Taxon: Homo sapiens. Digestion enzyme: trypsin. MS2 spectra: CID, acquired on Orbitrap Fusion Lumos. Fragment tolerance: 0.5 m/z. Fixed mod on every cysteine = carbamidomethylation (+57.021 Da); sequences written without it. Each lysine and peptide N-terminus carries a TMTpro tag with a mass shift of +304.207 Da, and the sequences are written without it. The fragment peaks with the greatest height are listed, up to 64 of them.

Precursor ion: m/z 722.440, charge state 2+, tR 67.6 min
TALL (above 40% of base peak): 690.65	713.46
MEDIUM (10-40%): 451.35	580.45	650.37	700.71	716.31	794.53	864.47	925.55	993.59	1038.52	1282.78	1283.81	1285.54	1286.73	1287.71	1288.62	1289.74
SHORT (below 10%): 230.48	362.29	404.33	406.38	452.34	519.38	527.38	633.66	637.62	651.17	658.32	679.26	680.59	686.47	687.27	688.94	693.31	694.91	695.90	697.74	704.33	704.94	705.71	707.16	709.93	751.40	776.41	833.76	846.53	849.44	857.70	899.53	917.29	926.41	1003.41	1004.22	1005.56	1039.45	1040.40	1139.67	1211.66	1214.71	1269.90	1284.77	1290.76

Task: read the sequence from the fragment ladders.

Neutral mass 1442.865 Da (precursor m/z 722.440, 2+).

y ladder, read from the C-terminal end, beginning with water plus a proton (19.018):
y1 451.35: +432.33 = K(+304.21)
y2 580.45: +129.10 = E
y3 693.31: +112.86 = L/I
y4 794.53: +101.22 = T
y5 925.55: +131.02 = M
y6 1038.52: +112.97 = L/I
Intact peptide (MH+) less the final y ion: 405.35 = T with the terminal +304.21

The b ladder begins at 1.007 (a proton) and is read from the N-terminus:
b1 406.38: +405.37 = T with the terminal +304.21
b2 519.38: +113.00 = L/I
b3 650.37: +130.99 = M
b4 751.40: +101.03 = T
b5 864.47: +113.07 = L/I
b6 993.59: +129.12 = E
How far from the last b ion to MH+ minus water? 432.27 = K(+304.21)

The peptide matched here is TLMTIEK; its mass is calculated as 1442.866 Da. The mass differences alone cannot distinguish L from I.

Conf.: 99%
Annotated peaks:
- y1+, 451.35
- y2+, 580.45
- y3+, 693.31
- y4+, 794.53
- y5+, 925.55
- y6+, 1038.52
- b1+, 406.38
- b2+, 519.38
- b3+, 650.37
- b4+, 751.40
- b5+, 864.47
- b6+, 993.59
- y4-H2O+, 776.41
- b5-H2O+, 846.53
- parent-H2O++, 713.46
- y1+ isotope, 452.34
- b3+ isotope, 651.17
- y5+ isotope, 926.41
- y6+ isotope, 1039.45